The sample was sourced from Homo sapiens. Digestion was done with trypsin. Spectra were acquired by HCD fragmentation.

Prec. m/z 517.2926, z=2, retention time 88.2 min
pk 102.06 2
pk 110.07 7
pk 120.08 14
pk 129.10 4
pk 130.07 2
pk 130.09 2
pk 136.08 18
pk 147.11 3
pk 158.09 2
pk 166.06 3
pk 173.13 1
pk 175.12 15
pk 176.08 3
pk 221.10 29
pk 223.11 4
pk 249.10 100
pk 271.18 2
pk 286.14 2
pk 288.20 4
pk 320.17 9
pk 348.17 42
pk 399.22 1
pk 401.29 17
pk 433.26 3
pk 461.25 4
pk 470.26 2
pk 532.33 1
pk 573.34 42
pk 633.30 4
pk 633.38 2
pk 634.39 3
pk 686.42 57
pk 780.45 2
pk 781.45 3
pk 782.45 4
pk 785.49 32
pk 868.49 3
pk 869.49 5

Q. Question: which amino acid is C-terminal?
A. R = arginine.

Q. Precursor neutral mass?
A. (m/z − 1.00728) × 2 = 1032.571 Da.

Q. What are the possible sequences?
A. [Gln->pyro-Glu]-QHVLGDLLR
How sure: 0.99

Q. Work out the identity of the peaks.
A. 110.07 [Imm-H], 158.09 [y1-NH3], 175.12 [y1], 221.10 [a2], 249.10 [b2], 271.18 [y2-NH3], 286.14 [int. LGD], 288.20 [y2], 320.17 [a3], 348.17 [b3], 399.22 [int. LGDL], 401.29 [y3], 433.26 [a4], 461.25 [b4], 573.34 [y5], 633.30 [b6], 686.42 [y6], 785.49 [y7]

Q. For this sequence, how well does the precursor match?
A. Against the calculated m/z of 517.2931, the error is -0.9 ppm.

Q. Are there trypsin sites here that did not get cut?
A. The peptide contains none.